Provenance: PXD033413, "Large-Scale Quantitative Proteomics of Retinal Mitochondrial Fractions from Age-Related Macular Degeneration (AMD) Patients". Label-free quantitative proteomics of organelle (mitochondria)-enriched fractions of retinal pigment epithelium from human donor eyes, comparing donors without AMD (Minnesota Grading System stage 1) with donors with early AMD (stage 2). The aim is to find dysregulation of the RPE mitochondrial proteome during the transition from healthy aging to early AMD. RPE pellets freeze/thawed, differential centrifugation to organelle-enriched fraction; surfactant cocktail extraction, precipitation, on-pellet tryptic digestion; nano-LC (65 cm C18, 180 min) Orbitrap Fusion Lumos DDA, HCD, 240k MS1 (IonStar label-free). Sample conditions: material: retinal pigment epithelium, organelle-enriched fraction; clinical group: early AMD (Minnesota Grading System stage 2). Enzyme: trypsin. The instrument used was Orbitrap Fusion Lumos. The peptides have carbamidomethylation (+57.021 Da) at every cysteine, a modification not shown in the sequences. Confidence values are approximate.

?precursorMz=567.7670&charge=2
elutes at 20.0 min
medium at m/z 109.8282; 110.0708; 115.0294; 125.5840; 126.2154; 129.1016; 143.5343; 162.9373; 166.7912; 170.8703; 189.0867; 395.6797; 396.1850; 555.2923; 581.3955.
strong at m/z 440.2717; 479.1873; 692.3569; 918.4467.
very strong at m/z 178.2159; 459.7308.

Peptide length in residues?
The peptide has 9 residues.

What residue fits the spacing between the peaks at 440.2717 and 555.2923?
That is a gap of 115.0206, so it matches aspartate (D) (residue mass 115.0269).

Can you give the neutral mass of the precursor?
Applying (m/z − 1.00728) × 2 yields 1133.519 Da.

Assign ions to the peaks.
440.2717 is y3; 555.2923 is y4; 692.3569 is y5; 918.4467 is y7; 459.7308 is y7^2; 129.1016 is y1-18; 189.0867 is a2; 479.1873 is internal PEHD; 110.0708 is immonium H

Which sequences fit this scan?
SEPEHDHRK
Certainty: very high

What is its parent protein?
Cytochrome c1, heme protein, mitochondrial (CYC1, P08574), residues 278 to 286.

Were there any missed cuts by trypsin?
Missed sites: 1, after R8.

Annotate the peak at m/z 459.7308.
That peak, m/z 459.7308, is y7^2: the last 7 residues (PEHDHRK), charge 2+.

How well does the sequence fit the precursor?
The calculated m/z equals 567.7680; accordingly, the error equals -1.7 ppm.